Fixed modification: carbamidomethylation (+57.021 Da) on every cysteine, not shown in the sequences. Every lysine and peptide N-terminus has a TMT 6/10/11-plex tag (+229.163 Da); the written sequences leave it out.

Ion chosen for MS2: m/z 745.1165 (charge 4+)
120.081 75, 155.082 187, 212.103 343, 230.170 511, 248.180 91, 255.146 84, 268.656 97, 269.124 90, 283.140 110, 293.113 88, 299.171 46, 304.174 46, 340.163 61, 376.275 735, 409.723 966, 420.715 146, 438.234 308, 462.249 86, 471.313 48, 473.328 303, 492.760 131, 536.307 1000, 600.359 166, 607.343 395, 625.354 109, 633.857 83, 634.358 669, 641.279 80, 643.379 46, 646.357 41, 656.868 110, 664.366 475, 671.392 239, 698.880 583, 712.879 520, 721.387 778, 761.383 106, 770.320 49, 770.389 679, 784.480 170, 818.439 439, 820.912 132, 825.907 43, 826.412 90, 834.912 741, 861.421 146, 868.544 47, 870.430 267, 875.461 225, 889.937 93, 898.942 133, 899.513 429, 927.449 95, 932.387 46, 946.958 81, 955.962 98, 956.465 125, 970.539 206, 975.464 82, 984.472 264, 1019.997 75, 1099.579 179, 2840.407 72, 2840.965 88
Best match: LQEALDAEM(+15.99)LEDEAGGGGAGPGGACK [high, 90%]
Mods: oxidation on M9 | Formula: C117[13C]8H203N31[15N]2O46S2 | Calculated monoisotopic mass: 2976.4210 Da | Precursor mass error: +5.3 ppm | Share of listed intensity explained: 52% | Bond coverage: 13 of 25 | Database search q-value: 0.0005 | Protein match: Heterogeneous nuclear ribonucleoprotein U-like protein 2 (HNRNPUL2, Q1KMD3) | Location: 33-58 | Organism: Homo sapiens
Explained peaks:
155.082	internal GP
212.103	internal GPG
230.170	intact tag
268.656	y2++
269.124	internal GPGG
283.140	internal GAGP
304.174	y3++
376.275	y1
409.723	y6++
438.234	y7++
471.313	b2
536.307	y2
600.359	b3
607.343	y3
646.357	y4-H2O
664.366	y4
671.392	b4
721.387	y5
784.480	b5
818.439	y6
875.461	y7
970.539	b7
1099.579	b8

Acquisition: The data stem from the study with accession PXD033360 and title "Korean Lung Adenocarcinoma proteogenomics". The analysed material came from Homo sapiens. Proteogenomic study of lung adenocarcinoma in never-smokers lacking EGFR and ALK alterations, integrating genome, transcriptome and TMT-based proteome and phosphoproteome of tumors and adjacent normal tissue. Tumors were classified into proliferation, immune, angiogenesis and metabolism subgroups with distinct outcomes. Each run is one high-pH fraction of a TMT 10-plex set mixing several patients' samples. The proteins were cleaved with trypsin. These are HCD spectra acquired on Q Exactive.